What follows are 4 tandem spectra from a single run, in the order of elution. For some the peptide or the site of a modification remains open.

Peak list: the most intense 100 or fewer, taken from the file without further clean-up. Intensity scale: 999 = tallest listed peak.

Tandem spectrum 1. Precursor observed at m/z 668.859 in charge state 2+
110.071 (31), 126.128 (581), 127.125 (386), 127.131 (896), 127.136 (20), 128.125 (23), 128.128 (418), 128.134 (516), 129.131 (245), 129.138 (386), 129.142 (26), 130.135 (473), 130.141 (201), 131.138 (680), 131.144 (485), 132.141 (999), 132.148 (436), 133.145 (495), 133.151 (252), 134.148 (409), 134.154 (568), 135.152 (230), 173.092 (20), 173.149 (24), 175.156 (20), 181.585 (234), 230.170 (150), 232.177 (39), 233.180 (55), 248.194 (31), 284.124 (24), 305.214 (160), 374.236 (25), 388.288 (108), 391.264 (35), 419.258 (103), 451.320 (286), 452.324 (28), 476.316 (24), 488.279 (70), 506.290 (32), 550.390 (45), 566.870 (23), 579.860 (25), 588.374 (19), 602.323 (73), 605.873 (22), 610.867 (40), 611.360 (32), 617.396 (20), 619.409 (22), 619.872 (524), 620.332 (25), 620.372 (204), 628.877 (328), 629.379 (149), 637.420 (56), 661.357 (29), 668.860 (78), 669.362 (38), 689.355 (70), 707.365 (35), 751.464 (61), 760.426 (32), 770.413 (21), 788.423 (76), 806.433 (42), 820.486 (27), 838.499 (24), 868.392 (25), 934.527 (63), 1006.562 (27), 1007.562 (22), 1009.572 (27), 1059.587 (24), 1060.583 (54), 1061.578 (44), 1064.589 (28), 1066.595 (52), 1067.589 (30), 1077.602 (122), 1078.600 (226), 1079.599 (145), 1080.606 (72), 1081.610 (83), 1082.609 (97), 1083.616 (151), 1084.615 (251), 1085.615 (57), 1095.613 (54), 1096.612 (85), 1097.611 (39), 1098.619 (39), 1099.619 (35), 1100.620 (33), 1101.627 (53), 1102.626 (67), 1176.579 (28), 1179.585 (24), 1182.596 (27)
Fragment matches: reporter at 126.128, reporter at 127.125, reporter at 127.131, reporter at 127.136, reporter at 128.125, reporter at 128.128, reporter at 128.134, reporter at 129.131, reporter at 129.138, reporter at 129.142, reporter at 130.135, reporter at 130.141, reporter at 131.138, reporter at 131.144, reporter at 132.141, reporter at 132.148, reporter at 133.145, reporter at 133.151, reporter at 134.148, reporter at 134.154, reporter at 135.152, intact tag at 305.214, a1 at 391.264, b1 at 419.258, y1 at 451.320, y1 isotope at 452.324, b2-H2O at 488.279, b2 at 506.290, precursor-H3PO4++ at 619.872, precursor-H3PO4++ isotope at 620.372, precursor++ at 668.860, precursor++ isotope at 669.362, b6-H3PO4 at 788.423, y6-H3PO4 at 820.486, b6-H2O at 868.392
Candidates:
1) (tmtpro)-NSGVGS(ph)K(tmtpro), very likely, 90%
2) (tmtpro)-NS(ph)GVGSK(tmtpro), long shot, 5%

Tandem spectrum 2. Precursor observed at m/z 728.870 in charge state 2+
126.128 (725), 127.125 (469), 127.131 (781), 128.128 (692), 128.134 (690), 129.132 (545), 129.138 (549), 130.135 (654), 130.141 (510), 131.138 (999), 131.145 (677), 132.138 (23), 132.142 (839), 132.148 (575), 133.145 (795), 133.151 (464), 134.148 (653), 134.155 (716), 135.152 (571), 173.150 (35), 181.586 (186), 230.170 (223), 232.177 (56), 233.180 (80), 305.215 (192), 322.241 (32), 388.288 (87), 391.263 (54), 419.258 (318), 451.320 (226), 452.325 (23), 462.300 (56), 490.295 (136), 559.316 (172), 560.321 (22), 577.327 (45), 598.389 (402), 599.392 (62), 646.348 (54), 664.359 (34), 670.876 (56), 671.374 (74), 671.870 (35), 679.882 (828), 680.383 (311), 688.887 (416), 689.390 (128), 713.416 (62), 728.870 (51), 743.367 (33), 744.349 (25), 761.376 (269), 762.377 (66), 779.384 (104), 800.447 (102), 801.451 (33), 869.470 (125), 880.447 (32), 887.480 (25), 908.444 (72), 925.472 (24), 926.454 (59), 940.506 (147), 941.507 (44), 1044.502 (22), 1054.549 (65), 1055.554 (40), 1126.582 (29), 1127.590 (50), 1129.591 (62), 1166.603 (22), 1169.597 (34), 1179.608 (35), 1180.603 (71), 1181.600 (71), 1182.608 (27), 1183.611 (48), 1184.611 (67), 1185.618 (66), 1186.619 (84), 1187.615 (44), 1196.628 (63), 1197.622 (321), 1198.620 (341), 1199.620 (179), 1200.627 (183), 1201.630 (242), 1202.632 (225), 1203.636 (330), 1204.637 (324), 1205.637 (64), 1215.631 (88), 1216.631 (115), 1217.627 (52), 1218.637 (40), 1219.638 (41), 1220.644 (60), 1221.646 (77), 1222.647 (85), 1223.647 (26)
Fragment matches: reporter at 126.128, reporter at 127.125, reporter at 127.131, reporter at 128.128, reporter at 128.134, reporter at 129.132, reporter at 129.138, reporter at 130.135, reporter at 130.141, reporter at 131.138, reporter at 131.145, reporter at 132.138, reporter at 132.142, reporter at 132.148, reporter at 133.145, reporter at 133.151, reporter at 134.148, reporter at 134.155, reporter at 135.152, intact tag at 305.215, a1 at 391.263, b1 at 419.258, y1 at 451.320, y1 isotope at 452.325, a2 at 462.300, b2 at 490.295, b3-H3PO4 at 559.316, b3-H3PO4 isotope at 560.321, y2 at 598.389, y2 isotope at 599.392, b4-H3PO4 at 646.348, precursor-H3PO4++ at 679.882, precursor-H3PO4++ isotope at 680.383, y3 at 713.416, precursor++ at 728.870, b5-H3PO4 at 761.376, b5-H3PO4 isotope at 762.377, y4 at 800.447, y4 isotope at 801.451, y5-H3PO4 at 869.470, b6-H3PO4 at 908.444, y6-H3PO4 at 940.506, y6-H3PO4 isotope at 941.507
Candidates:
1) (tmtpro)-NAS(ph)SDFK(tmtpro), likely, 80%
2) (tmtpro)-NASS(ph)DFK(tmtpro), long shot, 15%

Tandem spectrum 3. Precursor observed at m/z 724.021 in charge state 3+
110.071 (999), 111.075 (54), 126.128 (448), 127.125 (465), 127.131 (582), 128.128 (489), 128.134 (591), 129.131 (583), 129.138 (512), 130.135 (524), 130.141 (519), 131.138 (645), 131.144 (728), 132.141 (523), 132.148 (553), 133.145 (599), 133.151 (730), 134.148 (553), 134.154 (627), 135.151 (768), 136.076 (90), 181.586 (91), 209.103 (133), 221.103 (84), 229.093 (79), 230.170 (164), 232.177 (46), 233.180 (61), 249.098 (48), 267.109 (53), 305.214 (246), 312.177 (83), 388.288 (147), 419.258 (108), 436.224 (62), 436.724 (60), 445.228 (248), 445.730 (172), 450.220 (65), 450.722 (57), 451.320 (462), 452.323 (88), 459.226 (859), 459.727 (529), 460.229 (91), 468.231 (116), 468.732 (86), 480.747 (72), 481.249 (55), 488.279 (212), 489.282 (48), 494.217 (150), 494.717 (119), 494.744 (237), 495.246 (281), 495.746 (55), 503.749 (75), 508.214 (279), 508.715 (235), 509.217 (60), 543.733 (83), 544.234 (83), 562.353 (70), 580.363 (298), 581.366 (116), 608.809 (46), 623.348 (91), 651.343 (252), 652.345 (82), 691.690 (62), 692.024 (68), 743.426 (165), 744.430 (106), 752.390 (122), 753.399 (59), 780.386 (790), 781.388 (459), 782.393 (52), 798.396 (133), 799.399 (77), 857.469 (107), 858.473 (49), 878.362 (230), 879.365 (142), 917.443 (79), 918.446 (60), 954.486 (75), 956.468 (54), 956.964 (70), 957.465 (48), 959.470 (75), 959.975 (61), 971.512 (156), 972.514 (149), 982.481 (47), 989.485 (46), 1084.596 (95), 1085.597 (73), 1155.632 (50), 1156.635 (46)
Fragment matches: immonium H at 110.071, immonium H isotope at 111.075, reporter at 126.128, reporter at 127.125, reporter at 127.131, reporter at 128.128, reporter at 128.134, reporter at 129.131, reporter at 129.138, reporter at 130.135, reporter at 130.141, reporter at 131.138, reporter at 131.144, reporter at 132.141, reporter at 132.148, reporter at 133.145, reporter at 133.151, reporter at 134.148, reporter at 134.154, reporter at 135.151, immonium Y at 136.076, int HA at 209.103, int NN at 229.093, int EH-H2O at 249.098, int EH at 267.109, intact tag at 305.214, b1 at 419.258, y1 at 451.320, y1 isotope at 452.323, b5-H3PO4++ at 459.226, b5-H3PO4++ isotope at 459.727, b5-H3PO4++ 2nd isotope at 460.229, b2-H3PO4 at 488.279, b2-H3PO4 isotope at 489.282, b6-H3PO4++ at 494.744, b6-H3PO4++ isotope at 495.246, b6-H3PO4++ 2nd isotope at 495.746, b5++ at 508.214, b5++ isotope at 508.715, b5++ 2nd isotope at 509.217, b6++ at 543.733, b6++ isotope at 544.234, y2-H2O at 562.353, y2 at 580.363, y2 isotope at 581.366, b3-H3PO4 at 651.343, b3-H3PO4 isotope at 652.345, y3 at 743.426, y3 isotope at 744.430, b4-H3PO4 at 780.386, b4-H3PO4 isotope at 781.388, b4-H3PO4 2nd isotope at 782.393, y4 at 857.469, y4 isotope at 858.473, b4 at 878.362, b4 isotope at 879.365, b5-H3PO4 at 917.443, b5-H3PO4 isotope at 918.446, y5-NH3 at 954.486, y5 at 971.512, y5 isotope at 972.514, y6 at 1084.596, y6 isotope at 1085.597, y7 at 1155.632, y7 isotope at 1156.635
Candidates:
1) (tmtpro)-NS(ph)YEHAINNYEK(tmtpro), near certain, 99%

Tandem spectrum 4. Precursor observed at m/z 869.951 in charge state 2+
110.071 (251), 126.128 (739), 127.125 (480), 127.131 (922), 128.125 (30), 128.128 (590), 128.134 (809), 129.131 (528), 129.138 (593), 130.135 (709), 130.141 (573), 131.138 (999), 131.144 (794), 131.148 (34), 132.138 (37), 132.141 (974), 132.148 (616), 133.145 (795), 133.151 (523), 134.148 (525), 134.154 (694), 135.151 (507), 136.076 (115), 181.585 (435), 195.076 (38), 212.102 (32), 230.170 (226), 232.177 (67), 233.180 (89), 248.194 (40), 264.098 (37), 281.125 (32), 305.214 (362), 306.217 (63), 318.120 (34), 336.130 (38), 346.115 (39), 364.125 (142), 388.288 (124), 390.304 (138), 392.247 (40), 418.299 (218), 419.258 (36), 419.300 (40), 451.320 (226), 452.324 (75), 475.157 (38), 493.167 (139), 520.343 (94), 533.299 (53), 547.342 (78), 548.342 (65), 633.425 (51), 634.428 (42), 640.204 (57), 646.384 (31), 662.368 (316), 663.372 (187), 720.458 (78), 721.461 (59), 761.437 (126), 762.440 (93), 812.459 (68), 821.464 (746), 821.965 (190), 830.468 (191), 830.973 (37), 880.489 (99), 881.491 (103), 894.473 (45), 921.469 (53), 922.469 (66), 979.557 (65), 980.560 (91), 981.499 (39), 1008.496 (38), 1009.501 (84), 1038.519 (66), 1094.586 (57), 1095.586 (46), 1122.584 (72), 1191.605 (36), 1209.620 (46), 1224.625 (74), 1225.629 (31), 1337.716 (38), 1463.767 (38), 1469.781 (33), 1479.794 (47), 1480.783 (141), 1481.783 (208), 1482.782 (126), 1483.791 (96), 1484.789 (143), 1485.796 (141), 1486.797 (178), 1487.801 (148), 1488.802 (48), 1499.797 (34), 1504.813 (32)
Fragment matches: reporter at 126.128, reporter at 127.125, reporter at 127.131, reporter at 128.125, reporter at 128.128, reporter at 128.134, reporter at 129.131, reporter at 129.138, reporter at 130.135, reporter at 130.141, reporter at 131.138, reporter at 131.144, reporter at 131.148, reporter at 132.138, reporter at 132.141, reporter at 132.148, reporter at 133.145, reporter at 133.151, reporter at 134.148, reporter at 134.154, reporter at 135.151, intact tag at 305.214, intact tag isotope at 306.217, a1 at 390.304, b1 at 418.299, b1 isotope at 419.300, y1 at 451.320, y1 isotope at 452.324, y2-H3PO4 at 520.343, b2 at 547.342, y3-H3PO4 at 633.425, y3-H3PO4 isotope at 634.428, b3 at 662.368, b3 isotope at 663.372, y4-H3PO4 at 720.458, y4-H3PO4 isotope at 721.461, b4 at 761.437, b4 isotope at 762.440, y5-H3PO4 at 880.489, y5-H3PO4 isotope at 881.491, b5 at 921.469, y6-H3PO4 at 979.557, b6 at 1008.496, y7-H3PO4 at 1094.586, y7-H3PO4 isotope at 1095.586
Candidates:
1) (tmtpro)-IEDVC(cam)SLS(ph)K(tmtpro), near certain, 98%

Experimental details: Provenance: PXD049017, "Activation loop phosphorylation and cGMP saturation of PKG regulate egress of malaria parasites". The origin of the sample is Plasmodium falciparum 3D7. Sample details: strain: 3D7; material: schizonts; treatment: compound 2 for 2 h then washout for 15 min; extract: phosphopeptides (SMOAC TiO2 and Fe-NTA), high pH reversed-phase fraction; tmt mix: PKG-GFP control, pkg T695A and pkg T695E lines (rapamycin treated), 3 biological x 2 technical replicates; fraction: 4. Enzyme: trypsin. The measurements used Orbitrap Eclipse as the mass spectrometer and HCD for fragmentation.